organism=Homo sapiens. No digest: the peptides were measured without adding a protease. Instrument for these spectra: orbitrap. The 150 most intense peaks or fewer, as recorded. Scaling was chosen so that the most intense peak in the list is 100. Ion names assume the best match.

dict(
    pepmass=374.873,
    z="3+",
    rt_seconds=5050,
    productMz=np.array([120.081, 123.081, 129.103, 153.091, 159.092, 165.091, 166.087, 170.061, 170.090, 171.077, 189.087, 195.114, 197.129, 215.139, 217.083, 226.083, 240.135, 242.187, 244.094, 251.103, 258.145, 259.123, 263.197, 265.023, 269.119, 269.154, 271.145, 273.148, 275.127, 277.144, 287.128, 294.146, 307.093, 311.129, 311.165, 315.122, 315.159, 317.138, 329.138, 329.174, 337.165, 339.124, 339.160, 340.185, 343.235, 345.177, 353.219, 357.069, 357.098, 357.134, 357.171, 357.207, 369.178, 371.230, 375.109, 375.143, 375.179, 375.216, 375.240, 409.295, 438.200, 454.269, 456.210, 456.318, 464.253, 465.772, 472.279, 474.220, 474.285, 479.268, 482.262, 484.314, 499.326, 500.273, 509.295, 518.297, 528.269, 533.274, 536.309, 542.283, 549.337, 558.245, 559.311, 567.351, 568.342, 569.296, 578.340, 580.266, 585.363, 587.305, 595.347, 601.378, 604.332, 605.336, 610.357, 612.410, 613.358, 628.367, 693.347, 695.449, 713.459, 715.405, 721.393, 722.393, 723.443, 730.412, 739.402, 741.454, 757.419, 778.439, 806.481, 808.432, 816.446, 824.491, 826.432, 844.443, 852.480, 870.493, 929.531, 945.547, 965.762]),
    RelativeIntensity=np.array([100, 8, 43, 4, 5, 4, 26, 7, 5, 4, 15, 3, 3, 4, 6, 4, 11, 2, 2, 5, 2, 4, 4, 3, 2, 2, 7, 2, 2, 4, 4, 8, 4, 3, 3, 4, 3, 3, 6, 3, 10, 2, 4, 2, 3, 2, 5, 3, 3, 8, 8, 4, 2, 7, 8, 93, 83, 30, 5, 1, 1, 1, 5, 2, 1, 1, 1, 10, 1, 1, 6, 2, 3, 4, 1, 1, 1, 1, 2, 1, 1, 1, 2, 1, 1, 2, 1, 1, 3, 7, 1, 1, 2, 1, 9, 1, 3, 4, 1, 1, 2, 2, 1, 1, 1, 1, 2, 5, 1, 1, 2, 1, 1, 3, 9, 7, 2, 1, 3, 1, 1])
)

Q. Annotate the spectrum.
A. 166.087 (y1 +F) | 536.309 (y4 +KEL) | 778.439 (y6 +EL) | 217.083 (b2 +SE) | 345.177 (b3 +K) | 474.220 (b4 +E) | 587.305 (b5 +L) | 715.405 (b6 +K) | 844.443 (b7 +E) | 479.268 (b8++ +L) | 518.297 (y4-H2O) | 456.210 (b4-H2O) | 569.296 (b5-H2O) | 826.432 (b7-H2O) | 189.087 (a2) | 559.311 (a5) | 816.446 (a7) | 353.219 (internal KEL-H2O) | 371.230 (internal KEL) | 484.314 (internal LKEL) | 499.326 (internal KELK) | 500.273 (internal EKEL) | 120.081 (imm. F)

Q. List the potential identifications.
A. SEKELKELF
Estimated probability: 99%